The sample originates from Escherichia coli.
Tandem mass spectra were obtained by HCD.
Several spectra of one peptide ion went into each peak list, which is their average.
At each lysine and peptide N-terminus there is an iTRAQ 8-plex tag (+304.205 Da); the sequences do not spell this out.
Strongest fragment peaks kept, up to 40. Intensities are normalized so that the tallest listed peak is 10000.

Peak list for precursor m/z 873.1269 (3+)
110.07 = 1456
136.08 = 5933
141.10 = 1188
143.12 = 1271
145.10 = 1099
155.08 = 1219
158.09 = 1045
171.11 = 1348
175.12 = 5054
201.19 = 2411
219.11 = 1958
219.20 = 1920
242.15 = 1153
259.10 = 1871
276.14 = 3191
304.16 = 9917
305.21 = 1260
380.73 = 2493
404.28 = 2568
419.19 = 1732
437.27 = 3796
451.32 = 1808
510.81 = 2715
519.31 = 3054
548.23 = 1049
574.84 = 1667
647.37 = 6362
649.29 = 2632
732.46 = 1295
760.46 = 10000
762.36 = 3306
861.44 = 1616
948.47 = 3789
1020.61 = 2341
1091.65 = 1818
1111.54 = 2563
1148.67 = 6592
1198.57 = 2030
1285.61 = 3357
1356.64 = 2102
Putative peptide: VDQLIFAGLASSYSVLTEDER [near certain]
Mods: only the fixed ones
Elemental formula: C109[13C]7H185N28[15N]O39
Calculated mass: 2616.3590 Da
Bonds covered: 19 of 20
Protein: Cell division protein FtsA (ftsA, P0ABH0)
Organism: Escherichia coli
Residues the ladder does not order: I5-F6
Assigned peaks:
  175.12 y1 +R
  304.16 y2 +E
  419.19 y3 +D
  548.23 y4 +E
  649.29 y5 +T
  762.36 y6 +L
  861.44 y7 +V
  948.47 y8 +S
  1111.54 y9 +Y
  1198.57 y10 +S
  1285.61 y11 +S
  1356.64 y12 +A
  404.28 b1 +V
  519.31 b2 +D
  647.37 b3 +Q
  760.46 b4 +L
  1020.61 b6 +IF
  1091.65 b7 +A
  1148.67 b8 +G
  158.09 y1-NH3
  732.46 a4
  143.12 internal GL-CO
  171.11 internal GL
  219.11 internal FA
  242.15 internal QL
  276.14 internal FAG
  136.08 imm. Y
  305.21 tag ion